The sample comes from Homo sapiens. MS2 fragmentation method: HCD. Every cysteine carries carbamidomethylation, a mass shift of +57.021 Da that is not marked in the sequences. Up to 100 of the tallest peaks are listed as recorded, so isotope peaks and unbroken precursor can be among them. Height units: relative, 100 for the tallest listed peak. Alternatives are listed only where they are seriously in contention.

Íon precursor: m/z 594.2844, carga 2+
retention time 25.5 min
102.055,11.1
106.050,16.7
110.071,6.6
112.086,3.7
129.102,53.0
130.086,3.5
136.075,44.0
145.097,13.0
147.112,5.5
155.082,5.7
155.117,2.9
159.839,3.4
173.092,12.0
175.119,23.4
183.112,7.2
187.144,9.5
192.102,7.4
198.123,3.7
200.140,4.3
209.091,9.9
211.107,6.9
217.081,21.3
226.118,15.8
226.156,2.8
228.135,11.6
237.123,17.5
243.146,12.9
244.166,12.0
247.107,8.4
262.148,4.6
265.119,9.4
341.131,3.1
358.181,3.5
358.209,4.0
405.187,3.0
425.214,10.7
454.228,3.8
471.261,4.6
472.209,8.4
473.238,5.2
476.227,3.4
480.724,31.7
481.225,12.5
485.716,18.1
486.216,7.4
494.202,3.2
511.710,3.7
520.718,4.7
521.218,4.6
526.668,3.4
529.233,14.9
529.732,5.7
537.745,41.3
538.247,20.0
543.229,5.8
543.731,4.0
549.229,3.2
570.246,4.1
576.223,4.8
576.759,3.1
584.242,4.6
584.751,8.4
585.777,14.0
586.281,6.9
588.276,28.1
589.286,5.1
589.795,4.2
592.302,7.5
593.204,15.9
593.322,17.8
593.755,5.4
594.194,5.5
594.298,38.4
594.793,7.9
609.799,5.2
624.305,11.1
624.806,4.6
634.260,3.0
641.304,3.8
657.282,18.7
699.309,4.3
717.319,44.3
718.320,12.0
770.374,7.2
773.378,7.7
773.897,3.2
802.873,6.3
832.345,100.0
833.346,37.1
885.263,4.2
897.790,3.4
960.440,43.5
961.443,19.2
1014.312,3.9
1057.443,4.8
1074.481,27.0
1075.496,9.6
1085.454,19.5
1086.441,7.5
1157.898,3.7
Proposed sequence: INKDEYYSR [fairly confident]
Chemical formula: C52H78N14O18 | Monoisotopic mass: 1186.5619 Da | Intensity explained: 51% | Bond coverage: 8 of 8 | Protein: Cystatin-D (CST5, P28325) | Species: Homo sapiens | Precursor neutral mass: 1186.554 Da | Residues the ladder does not order: none
Explained peaks: 175.119 (y_1); 262.148 (y_2); 425.214 (y_3); 588.276 (y_4); 717.319 (y_5); 832.345 (y_6); 960.440 (y_7); 480.724 (y_7(2+)); 1074.481 (y_8); 537.745 (y_8(2+)); 228.135 (b_2); 699.309 (y_5-H2O); 472.209 (y_7-NH3(2+)); 529.233 (y_8-NH3(2+)); 211.107 (b_2-NH3); 454.228 (b_4-NH3); 200.140 (a_2); 585.777 (precursor-NH3(2+)); 243.146 (int NK); 102.055 (imm. E); 112.086 (imm. R-NH3); 136.075 (imm. Y); 481.225 (y_7(2+) isotope); 529.732 (y_8-NH3(2+) isotope); 538.247 (y_8(2+) isotope); 586.281 (precursor-NH3(2+) isotope); 718.320 (y_5 isotope); 833.346 (y_6 isotope); 961.443 (y_7 isotope)